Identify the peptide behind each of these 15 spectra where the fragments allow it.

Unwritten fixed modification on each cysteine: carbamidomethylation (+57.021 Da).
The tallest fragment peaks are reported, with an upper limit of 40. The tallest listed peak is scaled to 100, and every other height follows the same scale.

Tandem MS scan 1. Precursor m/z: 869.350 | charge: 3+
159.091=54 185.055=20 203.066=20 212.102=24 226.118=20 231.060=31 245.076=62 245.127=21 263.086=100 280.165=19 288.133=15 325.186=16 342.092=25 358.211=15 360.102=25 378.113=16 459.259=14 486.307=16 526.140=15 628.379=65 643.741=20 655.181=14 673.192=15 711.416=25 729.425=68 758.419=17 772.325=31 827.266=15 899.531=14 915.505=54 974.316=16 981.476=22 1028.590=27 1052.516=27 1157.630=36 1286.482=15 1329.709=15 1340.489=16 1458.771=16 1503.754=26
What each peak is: none made
Rank 1: none found
Observed mass: 2605.028 Da

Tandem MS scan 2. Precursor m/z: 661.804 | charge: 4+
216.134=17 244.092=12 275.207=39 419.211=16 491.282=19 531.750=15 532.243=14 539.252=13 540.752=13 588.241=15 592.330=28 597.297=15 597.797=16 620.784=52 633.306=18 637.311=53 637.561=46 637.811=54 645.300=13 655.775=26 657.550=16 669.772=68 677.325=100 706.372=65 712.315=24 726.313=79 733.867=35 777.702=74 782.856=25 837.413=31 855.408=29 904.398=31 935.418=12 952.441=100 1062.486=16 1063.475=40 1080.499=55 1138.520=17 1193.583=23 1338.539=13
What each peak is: 275.21 (y2) | 491.28 (y4) | 592.33 (y5) | 706.37 (y6) | 837.41 (y7) | 419.21 (y7++) | 952.44 (y8) | 1080.50 (y9) | 540.75 (y9++) | 1193.58 (y10) | 597.30 (y10++) | 216.13 (b2) | 588.24 (b10++) | 1338.54 (b11) | 669.77 (b11++) | 726.31 (b12++) | 782.86 (b13++) | 904.40 (b15++) | 935.42 (y8-NH3) | 1062.49 (y9-H2O) | 1063.48 (y9-NH3) | 531.75 (y9-H2O++) | 532.24 (y9-NH3++) | 539.25 (b10-H3PO4++) | 620.78 (b11-H3PO4++) | 677.33 (b12-H3PO4++) | 733.87 (b13-H3PO4++) | 855.41 (b15-H3PO4++) | 637.31 (precursor-H3PO4++++) | 657.55 (precursor-NH3++++) | 244.09 (internal-QD) | 597.80 (y10++ 13C) | 637.56 (precursor-H3PO4++++ 13C) | 637.81 (precursor-H3PO4++++ 13C2)
Rank 1: SKFS(+79.97)GRETDSYLLQDMNTTDKK, tentative; or SKFSGRET(+79.97)DSYLLQDMNTTDKK, speculative; or SKFSGRETDS(+79.97)YLLQDMNTTDKK, speculative
The fragments leave the site open.
Observed mass: 2643.187 Da

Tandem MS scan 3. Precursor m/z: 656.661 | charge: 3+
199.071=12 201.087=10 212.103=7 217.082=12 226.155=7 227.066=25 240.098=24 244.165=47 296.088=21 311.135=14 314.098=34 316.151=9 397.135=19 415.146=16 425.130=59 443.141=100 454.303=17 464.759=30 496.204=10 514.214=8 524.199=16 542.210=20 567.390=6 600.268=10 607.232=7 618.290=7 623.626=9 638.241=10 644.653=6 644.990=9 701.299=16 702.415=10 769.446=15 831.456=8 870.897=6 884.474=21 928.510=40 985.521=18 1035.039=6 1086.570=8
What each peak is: none made
Rank 1: no confident match
Observed mass: 1966.961 Da

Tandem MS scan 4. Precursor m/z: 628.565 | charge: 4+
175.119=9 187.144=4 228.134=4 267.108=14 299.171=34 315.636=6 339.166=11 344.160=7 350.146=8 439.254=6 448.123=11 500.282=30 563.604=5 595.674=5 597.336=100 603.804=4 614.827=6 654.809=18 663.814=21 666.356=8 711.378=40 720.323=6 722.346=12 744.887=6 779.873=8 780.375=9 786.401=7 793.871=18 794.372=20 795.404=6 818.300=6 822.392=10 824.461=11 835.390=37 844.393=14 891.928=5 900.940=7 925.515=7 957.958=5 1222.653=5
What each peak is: none made
Rank 1: unassigned
Observed mass: 2510.231 Da

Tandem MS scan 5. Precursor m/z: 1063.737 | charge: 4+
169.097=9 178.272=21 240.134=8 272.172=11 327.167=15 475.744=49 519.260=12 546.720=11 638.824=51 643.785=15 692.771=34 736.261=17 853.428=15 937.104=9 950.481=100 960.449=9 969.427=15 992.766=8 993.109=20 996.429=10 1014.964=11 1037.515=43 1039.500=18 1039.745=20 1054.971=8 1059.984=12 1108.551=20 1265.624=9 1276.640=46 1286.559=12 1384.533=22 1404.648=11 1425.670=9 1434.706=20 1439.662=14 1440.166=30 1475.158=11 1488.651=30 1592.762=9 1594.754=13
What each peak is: none made
Rank 1: no confident match
Observed mass: 4250.919 Da

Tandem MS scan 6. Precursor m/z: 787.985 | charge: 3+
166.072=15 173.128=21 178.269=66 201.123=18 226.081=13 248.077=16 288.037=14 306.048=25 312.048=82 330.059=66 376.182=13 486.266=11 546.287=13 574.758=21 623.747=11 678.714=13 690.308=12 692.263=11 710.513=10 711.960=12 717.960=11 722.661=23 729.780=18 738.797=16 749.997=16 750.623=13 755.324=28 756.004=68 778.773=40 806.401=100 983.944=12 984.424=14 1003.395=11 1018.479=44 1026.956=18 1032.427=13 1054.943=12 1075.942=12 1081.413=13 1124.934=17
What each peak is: none made
Rank 1: unassigned
Observed mass: 2360.933 Da

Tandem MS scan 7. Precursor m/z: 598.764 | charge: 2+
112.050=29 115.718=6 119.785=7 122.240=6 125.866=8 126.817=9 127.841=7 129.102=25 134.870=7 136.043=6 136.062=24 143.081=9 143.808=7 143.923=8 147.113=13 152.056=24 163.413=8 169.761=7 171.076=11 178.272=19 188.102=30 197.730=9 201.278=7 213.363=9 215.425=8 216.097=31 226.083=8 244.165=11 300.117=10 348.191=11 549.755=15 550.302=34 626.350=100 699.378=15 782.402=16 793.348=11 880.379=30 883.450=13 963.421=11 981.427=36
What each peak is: 147.11 (y1) | 244.17 (y2) | 626.35 (y6) | 793.35 (y7) | 880.38 (y8) | 981.43 (y9) | 216.10 (b2) | 129.10 (y1-H2O) | 348.19 (y7-H3PO4++) | 782.40 (y8-H3PO4) | 883.45 (y9-H3PO4) | 963.42 (y9-H2O) | 300.12 (b3-NH3) | 188.10 (a2)
Rank 1: NTTSS(+79.97)PPTSPK, firm
Bonds covered: 6 of 10 | Observed mass: 1195.513 Da

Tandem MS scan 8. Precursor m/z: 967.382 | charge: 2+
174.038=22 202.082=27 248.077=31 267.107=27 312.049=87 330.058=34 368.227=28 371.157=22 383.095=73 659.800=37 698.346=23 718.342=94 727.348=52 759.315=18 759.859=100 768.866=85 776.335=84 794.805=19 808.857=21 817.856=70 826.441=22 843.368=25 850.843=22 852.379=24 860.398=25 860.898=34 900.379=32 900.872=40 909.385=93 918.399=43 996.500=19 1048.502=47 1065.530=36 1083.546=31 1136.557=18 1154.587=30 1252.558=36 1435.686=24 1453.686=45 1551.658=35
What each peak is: 368.23 (y3) | 698.35 (y6) | 826.44 (y7) | 1252.56 (y11) | 1551.66 (y14) | 776.34 (y14++) | 202.08 (b2) | 383.10 (b3) | 996.50 (y9-H3PO4) | 1083.55 (y10-H3PO4) | 1154.59 (y11-H3PO4) | 1453.69 (y14-H3PO4) | 727.35 (y14-H3PO4++) | 817.86 (y15-H3PO4++) | 918.40 (precursor-H3PO4++) | 371.16 (internal-PSDA)
Rank 1: NST(+79.97)PSDASS(+79.97)TKNTDHIV, tentative; or NST(+79.97)PSDASST(+79.97)KNTDHIV, speculative; or NST(+79.97)PSDAS(+79.97)STKNTDHIV, speculative
The fragments leave the site open.
Observed mass: 1932.749 Da

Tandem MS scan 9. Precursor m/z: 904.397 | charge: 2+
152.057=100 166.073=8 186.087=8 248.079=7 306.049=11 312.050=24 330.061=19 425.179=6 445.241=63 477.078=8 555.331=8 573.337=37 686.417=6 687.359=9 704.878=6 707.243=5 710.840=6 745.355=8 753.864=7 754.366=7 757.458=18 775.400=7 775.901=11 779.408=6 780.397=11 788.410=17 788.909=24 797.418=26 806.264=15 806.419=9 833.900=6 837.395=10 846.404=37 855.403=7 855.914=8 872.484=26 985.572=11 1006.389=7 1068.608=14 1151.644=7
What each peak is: 445.24 (y4) | 573.34 (y5) | 686.42 (y6) | 757.46 (y7) | 872.48 (y8) | 985.57 (y9) | 186.09 (b2) | 555.33 (y5-H2O) | 1068.61 (y10-H3PO4) | 855.40 (precursor-H3PO4++) | 855.91 (precursor-H3PO4++ 13C)
Rank 1: ANSS(+79.97)TTT(+79.97)LDAIKPNSK, speculative; or ANS(+79.97)STTT(+79.97)LDAIKPNSK, speculative; or ANS(+79.97)S(+79.97)TTTLDAIKPNSK, speculative; or ANSST(+79.97)TT(+79.97)LDAIKPNSK, speculative
The fragments leave the site open.
Observed mass: 1806.779 Da

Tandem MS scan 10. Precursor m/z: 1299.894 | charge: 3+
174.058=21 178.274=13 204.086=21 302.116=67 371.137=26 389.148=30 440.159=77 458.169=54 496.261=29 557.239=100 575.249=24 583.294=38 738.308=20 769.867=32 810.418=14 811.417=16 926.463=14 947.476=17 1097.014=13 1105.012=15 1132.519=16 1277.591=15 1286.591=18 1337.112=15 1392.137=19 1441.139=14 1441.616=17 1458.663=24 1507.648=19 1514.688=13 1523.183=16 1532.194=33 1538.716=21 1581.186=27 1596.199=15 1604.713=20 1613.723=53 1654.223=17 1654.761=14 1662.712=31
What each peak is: none made
Rank 1: unassigned
Observed mass: 3896.660 Da

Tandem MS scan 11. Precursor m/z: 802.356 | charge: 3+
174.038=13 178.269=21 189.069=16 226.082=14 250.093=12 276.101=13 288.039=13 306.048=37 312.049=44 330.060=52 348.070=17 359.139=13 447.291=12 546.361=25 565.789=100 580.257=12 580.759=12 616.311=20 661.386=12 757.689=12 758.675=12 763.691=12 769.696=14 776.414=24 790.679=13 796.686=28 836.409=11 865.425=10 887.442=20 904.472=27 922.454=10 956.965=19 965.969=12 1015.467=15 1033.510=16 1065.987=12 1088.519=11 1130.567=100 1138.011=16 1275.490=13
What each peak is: 447.29 (y4) | 546.36 (y5) | 661.39 (y6) | 776.41 (y7) | 904.47 (y8) | 1033.51 (y9) | 1130.57 (y10) | 565.79 (y10++) | 616.31 (y11++) | 758.68 (y21+++) | 189.07 (b2) | 276.10 (b3) | 1275.49 (b12) | 887.44 (y8-NH3) | 836.41 (y15-H3PO4++) | 922.45 (y17-H3PO4++) | 965.97 (y18-H3PO4++) | 1088.52 (y21-H3PO4++) | 359.14 (b4-H2O) | 769.70 (precursor-H3PO4+++) | 796.69 (precursor-NH3+++)
Rank 1: MGSTSATS(+79.97)KENTPEQDDVATKK, fair; or MGSTSATSKENT(+79.97)PEQDDVATKK, speculative; or MGSTSAT(+79.97)SKENTPEQDDVATKK, speculative
The fragments leave the site open.
Observed mass: 2404.046 Da

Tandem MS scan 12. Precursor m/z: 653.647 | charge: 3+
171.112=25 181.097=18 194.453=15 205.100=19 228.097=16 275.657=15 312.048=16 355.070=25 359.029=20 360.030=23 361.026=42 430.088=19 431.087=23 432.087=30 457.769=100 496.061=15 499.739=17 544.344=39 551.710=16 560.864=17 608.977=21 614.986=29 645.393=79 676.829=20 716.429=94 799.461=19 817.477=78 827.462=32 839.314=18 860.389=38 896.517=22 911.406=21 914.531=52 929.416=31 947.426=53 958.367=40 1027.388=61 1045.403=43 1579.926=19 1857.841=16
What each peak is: none made
Rank 1: unknown
Observed mass: 1957.919 Da

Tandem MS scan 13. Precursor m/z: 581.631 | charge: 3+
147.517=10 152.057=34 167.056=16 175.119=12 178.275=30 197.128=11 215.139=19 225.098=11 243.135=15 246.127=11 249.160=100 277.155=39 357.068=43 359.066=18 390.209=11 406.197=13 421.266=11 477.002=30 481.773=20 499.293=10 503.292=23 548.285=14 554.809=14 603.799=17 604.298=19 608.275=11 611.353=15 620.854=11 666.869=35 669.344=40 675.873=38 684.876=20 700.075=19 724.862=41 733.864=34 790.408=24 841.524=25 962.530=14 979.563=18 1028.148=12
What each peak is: 175.12 (y1) | 390.21 (y3) | 503.29 (y4) | 841.52 (y7) | 421.27 (y7++) | 548.29 (y9++) | 669.34 (y11++) | 733.86 (y12++) | 790.41 (y13++) | 277.16 (b2) | 406.20 (b3) | 499.29 (y9-H3PO4++) | 603.80 (y10-H2O++) | 684.88 (y12-H3PO4++) | 724.86 (y12-H2O++) | 249.16 (a2) | 215.14 (internal-LE-CO) | 243.14 (internal-LE) | 604.30 (y10-H2O++ 13C)
Rank 1: YLEIESS(+79.97)PLKLQSR, fair; or YLEIES(+79.97)SPLKLQSR, speculative
The fragments leave the site open.
Observed mass: 1741.871 Da

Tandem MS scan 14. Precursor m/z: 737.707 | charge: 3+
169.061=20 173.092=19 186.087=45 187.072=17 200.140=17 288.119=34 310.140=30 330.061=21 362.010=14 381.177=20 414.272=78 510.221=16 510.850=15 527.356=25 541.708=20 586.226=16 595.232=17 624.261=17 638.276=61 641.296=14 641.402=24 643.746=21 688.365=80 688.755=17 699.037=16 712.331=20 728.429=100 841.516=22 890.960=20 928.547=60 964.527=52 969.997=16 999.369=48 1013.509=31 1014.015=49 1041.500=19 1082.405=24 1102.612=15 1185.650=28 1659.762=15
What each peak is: none made
Rank 1: no reliable match
Observed mass: 2210.099 Da

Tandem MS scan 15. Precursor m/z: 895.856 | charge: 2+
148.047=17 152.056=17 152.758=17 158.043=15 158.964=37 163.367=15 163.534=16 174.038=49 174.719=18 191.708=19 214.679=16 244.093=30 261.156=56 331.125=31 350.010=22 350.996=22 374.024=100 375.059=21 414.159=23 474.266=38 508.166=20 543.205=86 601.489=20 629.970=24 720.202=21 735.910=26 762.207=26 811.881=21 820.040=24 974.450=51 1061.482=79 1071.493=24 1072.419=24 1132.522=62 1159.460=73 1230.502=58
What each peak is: none made
Rank 1: unidentified
Observed mass: 1789.697 Da

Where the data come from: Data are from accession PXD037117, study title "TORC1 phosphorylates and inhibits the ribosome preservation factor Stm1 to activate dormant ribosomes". Organisms in this study: Saccharomyces cerevisiae and Homo sapiens. Recorded on Orbitrap Fusion Lumos.